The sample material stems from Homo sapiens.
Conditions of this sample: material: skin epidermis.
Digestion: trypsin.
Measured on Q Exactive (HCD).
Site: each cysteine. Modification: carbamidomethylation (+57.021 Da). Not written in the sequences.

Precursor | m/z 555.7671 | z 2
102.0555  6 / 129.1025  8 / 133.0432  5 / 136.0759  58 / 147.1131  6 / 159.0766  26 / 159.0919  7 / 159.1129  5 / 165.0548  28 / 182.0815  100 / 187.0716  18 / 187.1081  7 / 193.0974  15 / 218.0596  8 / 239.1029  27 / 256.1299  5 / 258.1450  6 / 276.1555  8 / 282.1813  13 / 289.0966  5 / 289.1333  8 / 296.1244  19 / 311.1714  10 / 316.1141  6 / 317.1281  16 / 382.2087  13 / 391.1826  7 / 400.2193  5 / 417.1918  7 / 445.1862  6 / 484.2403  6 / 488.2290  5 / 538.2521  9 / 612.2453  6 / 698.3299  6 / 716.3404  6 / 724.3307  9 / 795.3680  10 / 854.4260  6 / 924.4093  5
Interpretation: VSLAGACGVGGY
Confidence: very strong, 99%
Modified residues: only the fixed ones | Theoretical neutral mass: 1109.5175 Da | Error: +1.9 ppm | Matched intensity: 55% | From protein: Keratin, type II cytoskeletal 5 (KRT5, P13647) | Location: 49-60 | Precursor neutral mass: 1109.520 Da | Residues whose order the peaks leave open: V1-S2, L3-A6, C7-G8
Peaks accounted for:
182.0815	y1
239.1029	y2
296.1244	y3
612.2453	y6
187.1081	b2
716.3404	b8
282.1813	b3-H2O
698.3299	b8-H2O
854.4260	b10-H2O
159.1129	a2
218.0596	internal CG
289.0966	internal GAC
317.1281	internal CGV
133.0432	Imm-C(cam)
136.0759	Imm-Y